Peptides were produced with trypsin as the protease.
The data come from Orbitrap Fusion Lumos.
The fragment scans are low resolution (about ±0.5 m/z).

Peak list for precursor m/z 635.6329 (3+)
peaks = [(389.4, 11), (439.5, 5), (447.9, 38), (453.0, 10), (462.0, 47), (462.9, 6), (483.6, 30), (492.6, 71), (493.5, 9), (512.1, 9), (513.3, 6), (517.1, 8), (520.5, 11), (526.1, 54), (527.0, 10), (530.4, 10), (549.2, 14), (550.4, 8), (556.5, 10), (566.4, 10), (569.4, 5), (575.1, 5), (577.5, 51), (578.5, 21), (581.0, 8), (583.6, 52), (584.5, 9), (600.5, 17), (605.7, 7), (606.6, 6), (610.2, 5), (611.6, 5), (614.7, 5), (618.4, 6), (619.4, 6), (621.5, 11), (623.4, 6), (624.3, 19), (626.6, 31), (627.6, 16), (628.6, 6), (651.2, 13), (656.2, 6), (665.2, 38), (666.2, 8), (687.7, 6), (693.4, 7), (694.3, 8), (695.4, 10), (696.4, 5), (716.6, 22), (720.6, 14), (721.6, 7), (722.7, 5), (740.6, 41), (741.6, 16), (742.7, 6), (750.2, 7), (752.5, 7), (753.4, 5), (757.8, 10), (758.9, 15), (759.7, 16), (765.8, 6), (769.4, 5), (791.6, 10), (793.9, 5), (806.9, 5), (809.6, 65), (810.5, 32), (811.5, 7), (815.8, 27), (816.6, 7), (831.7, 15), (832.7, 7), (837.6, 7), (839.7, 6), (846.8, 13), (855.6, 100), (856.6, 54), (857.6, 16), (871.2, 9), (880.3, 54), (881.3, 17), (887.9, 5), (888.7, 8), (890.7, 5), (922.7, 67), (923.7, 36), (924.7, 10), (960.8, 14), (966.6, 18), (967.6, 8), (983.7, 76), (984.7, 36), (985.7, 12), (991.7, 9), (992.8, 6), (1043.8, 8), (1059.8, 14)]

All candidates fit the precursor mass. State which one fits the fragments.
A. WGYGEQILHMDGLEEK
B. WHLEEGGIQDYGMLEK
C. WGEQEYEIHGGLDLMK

Option: B; peptide: WHLEEGGIQDYGMLEK. Number of matched b and y ions: 8 for A, 23 for B and 8 for C.

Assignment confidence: very strong, 99%
Assignments: 855.6 = y7; 983.7 = y8; 492.6 = y8(2+); 922.7 = b8; 809.6 = b7; 880.3 = b15(2+); 856.6 = y7 13C; 526.1 = b9(2+); 583.6 = b10(2+); 577.5 = y5; 462.0 = b8(2+); 740.6 = y6; 665.2 = b11(2+); 984.7 = y8 13C; 923.7 = b8 13C; 810.5 = b7 13C; 815.8 = b14(2+); 578.5 = y5 13C; 966.6 = y8-NH3; 741.6 = y6 13C; 549.2 = y9(2+); 389.4 = y3; 520.5 = y4; 566.4 = b4; 453.0 = b8-H2O(2+); 791.6 = y14(2+) or b7-H2O; 695.4 = b5; 871.2 = b15-H2O(2+); 967.6 = y8-NH3 13C; 752.5 = b6; 696.4 = b5 13C